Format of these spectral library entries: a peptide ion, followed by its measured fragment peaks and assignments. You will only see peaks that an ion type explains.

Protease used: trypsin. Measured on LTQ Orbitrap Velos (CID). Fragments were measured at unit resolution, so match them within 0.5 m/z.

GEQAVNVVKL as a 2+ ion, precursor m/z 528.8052
-----
243.16, Intensität 4.5 (y(2)-NH3)
260.16, Intensität 35.6 (y(2))
315.26, Intensität 4.0 (b(3))
359.28, Intensität 10.1 (y(3))
386.13, Intensität 7.6 (b(4))
435.79, Intensität 18.5 (y(8)²⁺)
441.25, Intensität 19.6 (y(4)-NH3)
458.48, Intensität 8.1 (y(4))
463.32, Intensität 27.3 (b(9)²⁺)
485.24, Intensität 31.9 (b(5))
519.84, Intensität 42.7 (prec-H2O²⁺)
572.42, Intensität 15.4 (y(5))
599.31, Intensität 8.2 (b(6))
671.51, Intensität 10.4 (y(6))
681.42, Intensität 4.7 (b(7)-NH3)
698.42, Intensität 15.9 (b(7))
742.49, Intensität 13.8 (y(7))
779.48, Intensität 3.8 (b(8)-H2O)
780.43, Intensität 26.7 (b(8)-NH3)
797.43, Intensität 100.0 (b(8))
798.48, Intensität 6.0 (b(8) M+1)
870.59, Intensität 6.8 (y(8))
925.45, Intensität 16.2 (b(9))
-----
Assignment confidence: firm, 99%